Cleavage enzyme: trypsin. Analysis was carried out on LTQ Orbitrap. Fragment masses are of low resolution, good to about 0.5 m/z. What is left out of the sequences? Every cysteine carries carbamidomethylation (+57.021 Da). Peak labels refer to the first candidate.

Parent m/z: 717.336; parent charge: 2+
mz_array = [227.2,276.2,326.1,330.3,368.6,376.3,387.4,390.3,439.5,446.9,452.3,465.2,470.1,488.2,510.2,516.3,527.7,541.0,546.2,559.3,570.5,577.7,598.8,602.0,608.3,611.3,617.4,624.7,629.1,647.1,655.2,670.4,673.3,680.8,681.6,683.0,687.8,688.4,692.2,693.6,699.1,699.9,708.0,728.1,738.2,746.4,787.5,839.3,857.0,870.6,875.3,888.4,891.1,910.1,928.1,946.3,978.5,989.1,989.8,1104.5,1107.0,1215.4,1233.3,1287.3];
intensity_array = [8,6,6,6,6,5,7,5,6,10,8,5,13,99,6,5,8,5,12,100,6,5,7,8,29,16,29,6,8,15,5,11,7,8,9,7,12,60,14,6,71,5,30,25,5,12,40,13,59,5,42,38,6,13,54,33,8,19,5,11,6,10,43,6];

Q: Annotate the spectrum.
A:
559.3  y5
488.2  y4
688.4  y6
1233.3  y11
875.3  b8
787.5  y7
888.4  y8
946.3  b9
708.0  prec-H2O++
617.4  y11++
608.3  y11-H2O++
728.1  b7-H2O
989.1  y9
647.1  b6
470.1  y4-H2O
746.4  b7
546.2  b5
1104.5  y10
1215.4  y11-H2O
629.1  b6-H2O
276.2  y2
330.3  b3
1287.3  b12

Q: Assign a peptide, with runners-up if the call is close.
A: TVEDTTVEAPDEK [secure, 99%]

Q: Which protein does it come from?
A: PWWP domain-containing protein (OsJ_18835, B9FJJ1), residues 1101 to 1113 (shared; other genes: 1).

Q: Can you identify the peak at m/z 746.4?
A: Identity of m/z 746.4: b7 - the first 7 residues (TVEDTTV), charge 1+.

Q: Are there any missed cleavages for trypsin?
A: No.